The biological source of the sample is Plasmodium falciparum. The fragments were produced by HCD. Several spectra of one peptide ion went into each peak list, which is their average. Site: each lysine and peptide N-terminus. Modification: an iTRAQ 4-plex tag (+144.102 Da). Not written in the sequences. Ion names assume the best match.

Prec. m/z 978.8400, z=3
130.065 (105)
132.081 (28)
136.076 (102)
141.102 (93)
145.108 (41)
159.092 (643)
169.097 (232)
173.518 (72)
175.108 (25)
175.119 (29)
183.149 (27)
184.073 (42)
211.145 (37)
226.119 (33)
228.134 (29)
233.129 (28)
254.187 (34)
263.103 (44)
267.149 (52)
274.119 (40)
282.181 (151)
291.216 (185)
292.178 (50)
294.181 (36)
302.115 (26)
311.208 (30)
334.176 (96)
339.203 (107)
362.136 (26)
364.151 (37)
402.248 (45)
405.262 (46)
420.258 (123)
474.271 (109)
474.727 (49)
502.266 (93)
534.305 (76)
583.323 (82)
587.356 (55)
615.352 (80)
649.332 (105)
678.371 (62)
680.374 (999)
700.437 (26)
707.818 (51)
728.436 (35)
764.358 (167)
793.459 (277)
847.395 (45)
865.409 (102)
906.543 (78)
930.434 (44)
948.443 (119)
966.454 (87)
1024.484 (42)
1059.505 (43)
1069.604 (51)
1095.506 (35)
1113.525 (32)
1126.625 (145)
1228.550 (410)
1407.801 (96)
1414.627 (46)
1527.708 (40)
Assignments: [(291.22, "y1"), (420.26, "y2"), (583.32, "y3"), (680.37, "y4"), (793.46, "y5"), (906.54, "y6"), (1069.60, "y7"), (1126.63, "y8"), (1407.80, "y11"), (292.18, "b1"), (405.26, "b2"), (534.31, "b3"), (649.33, "b4"), (764.36, "b5"), (865.41, "b6"), (966.45, "b7"), (1113.53, "b8"), (1228.55, "b9"), (1414.63, "b10"), (1527.71, "b11"), (402.25, "y2-H2O"), (847.40, "b6-H2O"), (948.44, "b7-H2O"), (1095.51, "b8-H2O"), (141.10, "PA-CO internal"), (169.10, "PA internal"), (183.15, "LP-CO internal"), (211.15, "LP internal"), (263.10, "FD internal"), (274.12, "DW-CO internal"), (282.18, "LPA internal"), (302.12, "DW internal"), (334.18, "LGY internal"), (339.20, "PALG internal"), (364.15, "TFD internal"), (502.27, "PALGY internal"), (615.35, "PALGYL internal"), (136.08, "Y immonium"), (159.09, "W immonium"), (145.11, "intact tag")]
Assignment: FIEDDTTFDWLPALGYLLPYEK
Conf.: high
Alternatives: nothing close
Modifications: only the fixed ones; Molecular formula: C136[13C]6H204N26[15N]2O39; Bonds covered: 19 of 21; Order not shown by the fragments: P12-L14